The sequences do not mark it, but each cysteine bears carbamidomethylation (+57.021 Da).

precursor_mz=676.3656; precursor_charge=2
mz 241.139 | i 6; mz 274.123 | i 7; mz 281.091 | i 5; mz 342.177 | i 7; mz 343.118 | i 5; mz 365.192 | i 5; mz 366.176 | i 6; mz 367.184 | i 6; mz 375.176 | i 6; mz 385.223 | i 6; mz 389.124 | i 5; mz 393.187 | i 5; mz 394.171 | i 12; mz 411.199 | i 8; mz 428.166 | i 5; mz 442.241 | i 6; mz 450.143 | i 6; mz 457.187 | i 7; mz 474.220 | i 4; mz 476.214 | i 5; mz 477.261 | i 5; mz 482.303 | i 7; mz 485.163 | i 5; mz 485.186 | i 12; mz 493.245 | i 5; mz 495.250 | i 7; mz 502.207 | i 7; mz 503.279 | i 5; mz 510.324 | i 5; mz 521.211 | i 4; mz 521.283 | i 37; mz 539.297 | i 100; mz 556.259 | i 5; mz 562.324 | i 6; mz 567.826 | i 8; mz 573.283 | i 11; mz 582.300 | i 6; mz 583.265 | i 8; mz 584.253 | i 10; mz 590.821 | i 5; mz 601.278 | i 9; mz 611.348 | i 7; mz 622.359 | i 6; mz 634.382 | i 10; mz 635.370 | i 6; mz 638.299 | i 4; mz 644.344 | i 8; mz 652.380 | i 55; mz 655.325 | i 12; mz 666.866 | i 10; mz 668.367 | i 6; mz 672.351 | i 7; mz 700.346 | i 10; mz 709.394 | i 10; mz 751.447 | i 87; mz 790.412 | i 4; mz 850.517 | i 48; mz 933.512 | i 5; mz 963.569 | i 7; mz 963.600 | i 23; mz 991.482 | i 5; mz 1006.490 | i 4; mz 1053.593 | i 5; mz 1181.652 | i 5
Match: GNGCLVVLPGTHK
Confidence: confident
Formula: C58H98N18O17S
Calculated mass: 1350.7078 Da
Error: +6.5 ppm
Intensity explained: 64%
Bonds covered: 8 of 12
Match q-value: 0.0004
Order not shown by the fragments: G1-G3, T11-K13
Marked peaks: y5 (539.297), y7 (751.447), y6 (652.380), y8 (850.517), y5-H2O (521.283), y9 (963.600), b5-NH3 (485.186), a6 (573.283), b6-NH3 (584.253), b7 (700.346), b6 (601.278), b6-H2O (583.265), a7 (672.351), y9++ (482.303), b5 (502.207), int(CL) (274.123), y3 (385.223), y4 (442.241), y10++ (562.324), b4 (389.124), int(PGTH) (393.187)

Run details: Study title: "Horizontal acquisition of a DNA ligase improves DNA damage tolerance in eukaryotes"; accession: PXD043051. Sample organism: Adineta vaga. Recorded for this sample: material: whole animal soluble protein extract. Protease for the digest: trypsin. MS/MS acquired on timsTOF Pro.